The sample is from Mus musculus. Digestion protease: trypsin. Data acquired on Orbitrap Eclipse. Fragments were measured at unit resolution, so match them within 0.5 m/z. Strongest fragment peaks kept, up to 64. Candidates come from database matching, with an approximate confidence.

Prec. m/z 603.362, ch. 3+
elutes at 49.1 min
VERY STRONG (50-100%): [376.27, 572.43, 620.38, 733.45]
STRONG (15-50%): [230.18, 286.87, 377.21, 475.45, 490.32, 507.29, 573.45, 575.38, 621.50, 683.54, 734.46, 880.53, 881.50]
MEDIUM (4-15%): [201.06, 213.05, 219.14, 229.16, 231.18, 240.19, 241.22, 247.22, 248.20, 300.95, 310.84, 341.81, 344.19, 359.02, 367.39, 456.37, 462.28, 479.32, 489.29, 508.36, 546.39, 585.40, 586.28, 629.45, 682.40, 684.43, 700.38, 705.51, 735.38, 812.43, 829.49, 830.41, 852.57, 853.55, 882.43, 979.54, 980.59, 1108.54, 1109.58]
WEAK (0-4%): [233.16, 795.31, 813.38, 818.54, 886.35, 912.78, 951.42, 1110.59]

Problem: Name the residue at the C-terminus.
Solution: Lysine [K].

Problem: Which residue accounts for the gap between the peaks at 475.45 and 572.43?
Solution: Observed difference: 96.98. Matching residue: proline (P). Residue mass: 97.05.

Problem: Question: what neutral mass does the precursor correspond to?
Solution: Applying (m/z − 1.00728) × 3 yields 1807.064 Da.

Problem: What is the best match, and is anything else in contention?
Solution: (+229.16)-NYIIFVEQPVK(+229.16)
How sure: firm

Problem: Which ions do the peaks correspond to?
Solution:
376.27  y1
475.45  y2
572.43  y3
286.87  y3^2
700.38  y4
829.49  y5
344.19  b1
507.29  b2
620.38  b3
733.45  b4
880.53  b5
979.54  b6
1108.54  b7
683.54  y4-NH3
489.29  b2-H2O
479.32  a2
705.51  a4
490.32  b6^2 or b2-NH3
377.21  y1 M+1
508.36  b2 M+1
573.45  y3 M+1
684.43  y4-NH3 M+1
734.46  b4 M+1
881.50  b5 M+1
980.59  b6 M+1

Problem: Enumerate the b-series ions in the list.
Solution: b1, b2, b3, b4, b5, b6 and b7.

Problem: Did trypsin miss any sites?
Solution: The peptide contains none.

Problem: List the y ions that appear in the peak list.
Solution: y1, y2, y3, y4 and y5.

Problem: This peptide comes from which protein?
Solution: Carotenoid-cleaving dioxygenase, mitochondrial (Bco2, Q99NF1), residues 246 to 256.